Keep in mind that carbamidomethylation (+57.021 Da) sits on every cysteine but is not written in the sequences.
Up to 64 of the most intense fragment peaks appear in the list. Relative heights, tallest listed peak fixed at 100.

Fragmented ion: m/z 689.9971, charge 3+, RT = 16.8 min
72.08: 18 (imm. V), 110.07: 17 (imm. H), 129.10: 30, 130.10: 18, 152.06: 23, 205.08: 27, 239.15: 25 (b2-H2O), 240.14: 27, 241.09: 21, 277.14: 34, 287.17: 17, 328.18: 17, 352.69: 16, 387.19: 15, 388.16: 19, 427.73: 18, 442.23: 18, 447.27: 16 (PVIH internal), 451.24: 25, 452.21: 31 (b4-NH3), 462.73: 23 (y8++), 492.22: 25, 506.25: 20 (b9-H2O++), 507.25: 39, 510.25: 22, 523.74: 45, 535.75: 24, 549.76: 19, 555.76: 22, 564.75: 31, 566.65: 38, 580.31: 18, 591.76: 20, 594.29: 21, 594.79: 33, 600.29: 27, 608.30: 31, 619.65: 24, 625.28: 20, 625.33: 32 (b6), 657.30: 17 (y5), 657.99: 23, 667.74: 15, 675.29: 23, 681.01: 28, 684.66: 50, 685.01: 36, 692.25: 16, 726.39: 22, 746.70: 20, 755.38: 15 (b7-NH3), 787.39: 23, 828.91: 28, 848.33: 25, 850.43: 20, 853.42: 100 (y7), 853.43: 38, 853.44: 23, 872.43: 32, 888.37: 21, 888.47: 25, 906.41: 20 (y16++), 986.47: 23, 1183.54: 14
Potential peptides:
1. QKPDGVFQEDAPVIHQEM (70%)
Neutral mass: 2066.969 Da

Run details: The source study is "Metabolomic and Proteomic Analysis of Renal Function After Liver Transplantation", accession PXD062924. Species of origin: Homo sapiens. Recorded for this sample: run type: pooled QC; method: iterative MS/MS, 4 µl injection, HSA/immunoglobulin depleted. Protease: trypsin. MS2 fragmentation method: CID.